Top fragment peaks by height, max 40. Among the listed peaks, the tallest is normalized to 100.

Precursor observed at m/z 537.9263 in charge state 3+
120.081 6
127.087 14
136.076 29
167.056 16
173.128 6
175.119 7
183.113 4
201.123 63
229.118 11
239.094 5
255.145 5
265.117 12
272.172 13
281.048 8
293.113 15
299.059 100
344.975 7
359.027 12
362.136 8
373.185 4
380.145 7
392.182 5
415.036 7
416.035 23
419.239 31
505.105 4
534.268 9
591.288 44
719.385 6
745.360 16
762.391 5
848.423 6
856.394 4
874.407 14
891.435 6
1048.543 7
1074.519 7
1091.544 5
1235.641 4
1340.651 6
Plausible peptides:
- DLYESIEK(+43.01)GDFPR | strong, 90%
Mods: carbamylation on K8 | Mass error: -0.4 ppm | Backbone bonds with an ion: 10 of 12 | Organism: Pseudomonas aeruginosa
Labelled peaks:
m/z 175.119: y(1)
m/z 272.172: y(2)
m/z 419.239: y(3)
m/z 534.268: y(4)
m/z 591.288: y(5)
m/z 762.391: y(6)
m/z 891.435: y(7)
m/z 1091.544: y(9)
m/z 229.118: b(2)
m/z 392.182: b(3)
m/z 255.145: y(2)-NH3
m/z 745.360: y(6)-NH3
m/z 373.185: y(6)-NH3++
m/z 874.407: y(7)-NH3
m/z 1074.519: y(9)-NH3
m/z 201.123: a(2)
m/z 265.117: int YE-CO
m/z 293.113: int YE
m/z 362.136: int YES-H2O
m/z 380.145: int YES
m/z 120.081: F immonium
m/z 136.076: Y immonium

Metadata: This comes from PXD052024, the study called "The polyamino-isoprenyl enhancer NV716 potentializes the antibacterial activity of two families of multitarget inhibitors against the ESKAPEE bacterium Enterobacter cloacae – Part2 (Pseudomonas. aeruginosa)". The sample was sourced from Pseudomonas aeruginosa BWHPSA046. Recorded for this sample: strain: PAO1; material: total cell lysate; extract: streptavidin enrichment of desthiobiotin-clicked proteins. Digest: trypsin. MS used: Q Exactive Plus. Fragments with a clear isotope pattern were recalculated as singly charged ions.